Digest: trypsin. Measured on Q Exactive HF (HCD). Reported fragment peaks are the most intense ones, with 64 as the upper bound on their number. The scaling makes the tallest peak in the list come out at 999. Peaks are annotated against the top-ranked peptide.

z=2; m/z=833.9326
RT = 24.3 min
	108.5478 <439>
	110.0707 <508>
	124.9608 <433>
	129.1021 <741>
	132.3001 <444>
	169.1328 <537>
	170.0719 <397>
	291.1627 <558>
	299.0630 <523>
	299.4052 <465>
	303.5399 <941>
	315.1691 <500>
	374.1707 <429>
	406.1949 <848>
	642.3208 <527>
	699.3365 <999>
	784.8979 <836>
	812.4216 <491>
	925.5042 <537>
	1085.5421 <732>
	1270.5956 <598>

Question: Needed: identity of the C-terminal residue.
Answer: Lysine [K].

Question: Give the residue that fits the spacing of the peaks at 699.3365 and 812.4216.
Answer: The step is 113.0851; leucine or isoleucine (L/I) has residue mass 113.0841 and matches it.

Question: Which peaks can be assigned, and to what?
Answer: 291.1627 [y3] | 406.1949 [y4] | 642.3208 [y6] | 699.3365 [y7] | 812.4216 [y8] | 925.5042 [y9] | 1085.5421 [y10] | 1270.5956 [y12] | 129.1021 [y1-H2O] | 169.1328 [a2] | 110.0707 [Imm-H]

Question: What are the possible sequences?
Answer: VPSLNAC[Carbamidomethyl]IIGHVDSGK - 0.99